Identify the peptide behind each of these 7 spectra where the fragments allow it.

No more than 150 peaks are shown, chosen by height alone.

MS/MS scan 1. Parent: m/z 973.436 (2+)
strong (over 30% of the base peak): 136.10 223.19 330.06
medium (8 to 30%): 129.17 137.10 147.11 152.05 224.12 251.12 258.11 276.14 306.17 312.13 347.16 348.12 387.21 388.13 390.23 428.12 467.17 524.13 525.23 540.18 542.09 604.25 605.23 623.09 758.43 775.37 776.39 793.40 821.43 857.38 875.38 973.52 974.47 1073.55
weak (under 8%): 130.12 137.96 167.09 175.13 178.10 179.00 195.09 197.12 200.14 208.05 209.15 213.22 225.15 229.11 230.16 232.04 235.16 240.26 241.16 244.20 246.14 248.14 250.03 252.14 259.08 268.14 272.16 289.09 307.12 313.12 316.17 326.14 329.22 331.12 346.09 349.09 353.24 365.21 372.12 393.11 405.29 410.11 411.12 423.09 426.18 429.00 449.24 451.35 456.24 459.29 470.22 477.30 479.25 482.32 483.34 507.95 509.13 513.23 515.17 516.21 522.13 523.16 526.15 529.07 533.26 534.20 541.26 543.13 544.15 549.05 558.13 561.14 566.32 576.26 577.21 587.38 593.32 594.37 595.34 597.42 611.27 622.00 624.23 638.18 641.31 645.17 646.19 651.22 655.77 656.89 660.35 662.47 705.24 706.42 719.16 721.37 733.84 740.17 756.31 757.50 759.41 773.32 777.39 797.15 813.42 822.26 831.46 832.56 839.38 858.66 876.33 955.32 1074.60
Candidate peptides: {"HINNNLS[Phospho]PSLGDAQEEK": "90%", "HINNNLSPS[Phospho]LGDAQEEK": "10%"}
Labelled peaks, assuming the first:
129.17 y1-H2O
147.11 y1
223.19 a2
251.12 b2
258.11 y2-H2O
276.14 y2
347.16 b3-H2O
348.12 b3-NH3
365.21 b3
387.21 y3-H2O
405.29 y3
479.25 b4
533.26 y4
576.26 b5-NH3
593.32 b5
604.25 y5
623.09 b12-H3PO4^2+
706.42 b6
758.43 y7-H2O
775.37 b7-H3PO4
776.39 y7
777.39 y7 isotope
1073.55 y10
1074.60 y10 isotope

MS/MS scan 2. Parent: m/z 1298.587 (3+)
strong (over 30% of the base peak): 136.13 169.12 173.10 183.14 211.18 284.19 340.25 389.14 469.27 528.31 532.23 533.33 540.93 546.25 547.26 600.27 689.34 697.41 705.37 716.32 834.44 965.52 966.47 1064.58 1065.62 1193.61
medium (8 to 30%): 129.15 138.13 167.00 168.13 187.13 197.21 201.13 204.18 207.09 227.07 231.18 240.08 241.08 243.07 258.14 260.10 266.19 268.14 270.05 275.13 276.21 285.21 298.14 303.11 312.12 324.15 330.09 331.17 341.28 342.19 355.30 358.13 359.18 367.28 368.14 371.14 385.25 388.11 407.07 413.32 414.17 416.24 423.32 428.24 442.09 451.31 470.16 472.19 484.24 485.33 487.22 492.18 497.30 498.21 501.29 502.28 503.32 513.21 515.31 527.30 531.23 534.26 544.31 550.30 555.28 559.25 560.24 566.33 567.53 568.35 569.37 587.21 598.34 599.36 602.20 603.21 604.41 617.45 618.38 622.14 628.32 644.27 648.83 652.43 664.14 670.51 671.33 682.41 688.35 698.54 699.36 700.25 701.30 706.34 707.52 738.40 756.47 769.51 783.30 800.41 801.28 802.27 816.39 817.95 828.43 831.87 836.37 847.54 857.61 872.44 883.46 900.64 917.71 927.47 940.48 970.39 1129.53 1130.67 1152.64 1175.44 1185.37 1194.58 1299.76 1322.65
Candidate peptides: no reliable match

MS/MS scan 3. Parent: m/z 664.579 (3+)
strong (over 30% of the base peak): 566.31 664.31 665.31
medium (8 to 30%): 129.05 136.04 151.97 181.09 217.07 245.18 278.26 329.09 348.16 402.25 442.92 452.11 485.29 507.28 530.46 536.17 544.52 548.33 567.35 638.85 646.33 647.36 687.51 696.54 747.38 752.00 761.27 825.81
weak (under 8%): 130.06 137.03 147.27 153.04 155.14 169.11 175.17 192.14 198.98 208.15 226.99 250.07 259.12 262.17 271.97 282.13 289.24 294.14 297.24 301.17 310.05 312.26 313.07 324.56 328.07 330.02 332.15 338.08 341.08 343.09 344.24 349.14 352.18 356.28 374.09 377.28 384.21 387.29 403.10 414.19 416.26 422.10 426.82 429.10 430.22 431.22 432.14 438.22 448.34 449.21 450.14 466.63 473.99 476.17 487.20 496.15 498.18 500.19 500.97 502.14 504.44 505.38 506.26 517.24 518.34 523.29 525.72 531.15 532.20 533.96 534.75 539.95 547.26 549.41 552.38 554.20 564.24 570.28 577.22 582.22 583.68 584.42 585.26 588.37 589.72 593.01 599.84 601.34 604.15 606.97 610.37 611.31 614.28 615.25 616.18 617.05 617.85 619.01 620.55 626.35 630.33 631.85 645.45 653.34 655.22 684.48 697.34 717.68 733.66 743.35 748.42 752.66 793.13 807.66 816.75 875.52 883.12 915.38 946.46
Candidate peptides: {"EDEEDTDGKKDDDAS[Phospho]DK": "99%"}
Labelled peaks:
129.05 y1-H2O
147.27 y1
217.07 a2
262.17 y2
402.25 y4-H3PO4
403.10 y4-H3PO4 isotope
429.10 y3
487.20 y8^2+
500.19 y4
517.24 y5-H3PO4
696.54 y13-H3PO4^2+

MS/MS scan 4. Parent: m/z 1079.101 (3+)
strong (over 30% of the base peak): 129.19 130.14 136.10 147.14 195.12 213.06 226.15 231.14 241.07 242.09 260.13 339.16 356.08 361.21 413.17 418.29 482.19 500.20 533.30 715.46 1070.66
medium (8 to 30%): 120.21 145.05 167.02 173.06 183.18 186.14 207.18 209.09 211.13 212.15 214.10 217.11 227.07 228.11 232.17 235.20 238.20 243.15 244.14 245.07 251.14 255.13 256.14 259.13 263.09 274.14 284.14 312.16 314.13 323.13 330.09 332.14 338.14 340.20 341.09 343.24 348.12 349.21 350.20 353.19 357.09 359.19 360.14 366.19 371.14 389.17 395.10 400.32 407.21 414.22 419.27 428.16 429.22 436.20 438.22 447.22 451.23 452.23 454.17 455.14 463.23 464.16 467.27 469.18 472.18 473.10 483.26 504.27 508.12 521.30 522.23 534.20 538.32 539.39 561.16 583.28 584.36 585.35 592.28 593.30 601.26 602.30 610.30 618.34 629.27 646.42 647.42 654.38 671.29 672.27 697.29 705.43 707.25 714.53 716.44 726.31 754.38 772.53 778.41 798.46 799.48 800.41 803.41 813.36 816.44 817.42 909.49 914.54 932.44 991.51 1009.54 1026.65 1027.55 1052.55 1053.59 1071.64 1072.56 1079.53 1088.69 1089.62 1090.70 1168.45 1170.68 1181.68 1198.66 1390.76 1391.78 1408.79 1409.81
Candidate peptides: unassigned

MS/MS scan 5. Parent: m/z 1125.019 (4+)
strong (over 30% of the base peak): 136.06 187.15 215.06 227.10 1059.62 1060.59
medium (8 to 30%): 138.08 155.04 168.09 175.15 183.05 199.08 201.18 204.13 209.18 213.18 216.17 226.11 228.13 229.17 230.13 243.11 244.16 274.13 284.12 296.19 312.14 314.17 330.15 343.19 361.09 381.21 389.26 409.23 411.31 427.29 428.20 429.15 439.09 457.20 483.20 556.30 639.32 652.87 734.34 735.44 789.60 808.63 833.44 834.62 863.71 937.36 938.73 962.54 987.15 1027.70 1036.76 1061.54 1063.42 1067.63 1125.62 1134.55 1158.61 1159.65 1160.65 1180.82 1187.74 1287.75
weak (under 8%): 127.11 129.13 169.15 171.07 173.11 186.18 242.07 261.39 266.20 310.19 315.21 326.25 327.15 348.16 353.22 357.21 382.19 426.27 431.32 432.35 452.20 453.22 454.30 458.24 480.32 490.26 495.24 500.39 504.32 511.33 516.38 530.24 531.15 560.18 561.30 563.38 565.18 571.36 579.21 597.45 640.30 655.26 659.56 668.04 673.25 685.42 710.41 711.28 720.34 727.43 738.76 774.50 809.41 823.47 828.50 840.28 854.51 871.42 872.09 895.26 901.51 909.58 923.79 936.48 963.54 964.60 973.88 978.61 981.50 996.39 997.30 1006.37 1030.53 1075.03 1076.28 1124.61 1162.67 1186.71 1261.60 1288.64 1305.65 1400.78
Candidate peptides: no peptide assigned

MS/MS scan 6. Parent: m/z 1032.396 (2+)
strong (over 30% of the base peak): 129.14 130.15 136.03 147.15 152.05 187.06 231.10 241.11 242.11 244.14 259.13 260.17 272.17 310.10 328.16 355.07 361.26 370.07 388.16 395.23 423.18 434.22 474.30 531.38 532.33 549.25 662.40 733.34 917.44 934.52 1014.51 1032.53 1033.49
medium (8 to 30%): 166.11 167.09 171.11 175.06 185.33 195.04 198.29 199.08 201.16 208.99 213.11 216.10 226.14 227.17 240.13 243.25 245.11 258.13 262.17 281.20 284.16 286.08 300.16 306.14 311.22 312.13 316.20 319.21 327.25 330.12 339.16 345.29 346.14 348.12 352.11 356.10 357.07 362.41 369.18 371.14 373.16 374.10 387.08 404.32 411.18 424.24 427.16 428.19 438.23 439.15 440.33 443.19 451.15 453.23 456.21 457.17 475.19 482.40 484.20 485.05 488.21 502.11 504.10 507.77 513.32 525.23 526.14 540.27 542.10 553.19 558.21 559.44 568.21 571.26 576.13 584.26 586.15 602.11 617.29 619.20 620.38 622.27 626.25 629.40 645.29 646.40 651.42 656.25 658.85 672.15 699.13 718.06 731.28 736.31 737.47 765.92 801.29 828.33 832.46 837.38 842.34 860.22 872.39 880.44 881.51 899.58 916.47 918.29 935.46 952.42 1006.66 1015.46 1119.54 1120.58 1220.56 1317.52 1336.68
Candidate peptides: {"GGEEEEDTS[Phospho]DSDSDGLTLK": "45%", "GGEEEEDTSDS[Phospho]DSDGLTLK": "30%", "GGEEEEDT[Phospho]SDSDSDGLTLK": "15%"}
Labelled peaks, assuming the first:
129.14 y1-H2O
147.15 y1
216.10 a3
226.14 b3-H2O
244.14 b3
355.07 b4-H2O
361.26 y3
362.41 y3 isotope
373.16 b4
474.30 y4
484.20 b5-H2O
502.11 b5
513.32 y5-H2O
531.38 y5
532.33 y5 isotope
629.40 y6-NH3
646.40 y6
733.34 y7
935.46 y9
1119.54 y11-H3PO4
1120.58 y11-H3PO4 isotope
1220.56 y12-H3PO4

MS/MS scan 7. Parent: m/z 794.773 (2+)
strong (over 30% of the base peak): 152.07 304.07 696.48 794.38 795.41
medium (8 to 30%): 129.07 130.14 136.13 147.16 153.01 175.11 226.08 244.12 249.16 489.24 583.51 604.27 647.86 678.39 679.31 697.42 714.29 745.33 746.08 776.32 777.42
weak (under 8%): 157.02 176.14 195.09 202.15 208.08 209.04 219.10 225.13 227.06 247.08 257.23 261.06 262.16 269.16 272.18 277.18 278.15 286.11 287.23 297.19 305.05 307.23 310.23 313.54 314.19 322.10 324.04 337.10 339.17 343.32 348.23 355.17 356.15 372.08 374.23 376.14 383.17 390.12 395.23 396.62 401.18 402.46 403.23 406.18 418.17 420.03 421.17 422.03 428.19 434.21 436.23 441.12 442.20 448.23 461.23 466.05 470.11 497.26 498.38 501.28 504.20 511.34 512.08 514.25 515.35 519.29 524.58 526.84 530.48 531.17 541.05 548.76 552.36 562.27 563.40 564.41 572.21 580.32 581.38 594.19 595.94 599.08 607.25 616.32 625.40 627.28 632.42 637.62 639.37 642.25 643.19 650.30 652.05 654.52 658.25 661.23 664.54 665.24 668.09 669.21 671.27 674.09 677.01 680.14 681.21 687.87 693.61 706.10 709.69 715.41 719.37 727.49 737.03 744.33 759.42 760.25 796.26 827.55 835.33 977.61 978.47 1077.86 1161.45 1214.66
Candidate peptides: {"AGNSDS[Phospho]EEDDANER": "90%", "AGNS[Phospho]DSEEDDANER": "5%"}
Labelled peaks, assuming the first:
129.07 b2
175.11 y1
225.13 b3-H2O
226.08 b3-NH3
286.11 y2-H2O
304.07 y2
401.18 y3-NH3
418.17 y3
428.19 b5-NH3
489.24 y4
514.25 b6-H3PO4
594.19 b6-H2O
604.27 y5
643.19 b7-H3PO4
719.37 y6
1161.45 y10-H3PO4

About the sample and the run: Sampled organism(s): Mus musculus. These spectra were measured on Orbitrap Fusion Lumos. Expect fragment mass errors of up to 0.5 m/z.